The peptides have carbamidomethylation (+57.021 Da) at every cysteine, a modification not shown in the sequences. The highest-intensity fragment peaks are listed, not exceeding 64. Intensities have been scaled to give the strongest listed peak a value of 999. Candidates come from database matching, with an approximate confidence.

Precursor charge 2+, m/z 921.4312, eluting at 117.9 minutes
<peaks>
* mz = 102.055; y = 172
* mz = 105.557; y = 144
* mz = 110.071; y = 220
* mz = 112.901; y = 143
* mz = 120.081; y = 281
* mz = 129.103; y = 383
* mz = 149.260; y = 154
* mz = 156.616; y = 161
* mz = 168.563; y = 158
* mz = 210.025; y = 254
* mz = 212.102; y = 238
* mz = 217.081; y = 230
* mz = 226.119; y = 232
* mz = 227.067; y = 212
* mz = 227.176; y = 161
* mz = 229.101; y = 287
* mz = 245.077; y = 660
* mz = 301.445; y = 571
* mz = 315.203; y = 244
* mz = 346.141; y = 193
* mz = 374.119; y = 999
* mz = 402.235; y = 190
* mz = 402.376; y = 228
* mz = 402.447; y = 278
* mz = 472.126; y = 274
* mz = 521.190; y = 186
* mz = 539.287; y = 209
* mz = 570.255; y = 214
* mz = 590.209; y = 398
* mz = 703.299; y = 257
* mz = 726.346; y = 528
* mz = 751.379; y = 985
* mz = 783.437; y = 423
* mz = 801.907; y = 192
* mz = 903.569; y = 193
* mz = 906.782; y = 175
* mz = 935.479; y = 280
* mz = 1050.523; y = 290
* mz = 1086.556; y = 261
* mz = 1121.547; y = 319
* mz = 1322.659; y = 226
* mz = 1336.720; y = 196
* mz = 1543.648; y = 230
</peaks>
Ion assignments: y3+ +PAK 315.203, y4+ +S 402.235, y5+ +H 539.287, y7+ +PD 751.379, y9+ +AL 935.479, y10+ +D 1050.523, y11+ +A 1121.547, b2+ +[+42.0106]-SD 245.077, b3+ +E 374.119, b4+ +F 521.190, y1-H2O+ 129.103, b2-H2O+ 227.067, b5-H2O+ 590.209, b6-H2O+ 703.299, a1+ 102.055, a2+ 217.081, imm H 110.071, imm F 120.081
Candidate sequences: {"[+42.0106]-SDEFSLADALPDHSPAK": "confident, 99%"}
Modified residues: acetylation on the N-terminus; Formula: C80H120N20O30; Theoretical neutral mass: 1840.8479 Da; Intensity explained: 52%; Cleavages seen: 10 of 16; Protein match: MAPK-interacting and spindle-stabilizing protein-like (MAPK1IP1L, A0A8D0VRK4); Location: 2-18; Taxon: Sus scrofa; Observed mass: 1840.848 Da; Order taken from the database: S1-D2, S5-L6, A9-L10, P11-D12, P15-K17

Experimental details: The sample derives from Sus scrofa domesticus. The protease here was trypsin. Instrument used: Q Exactive HF. Fragmentation used: HCD.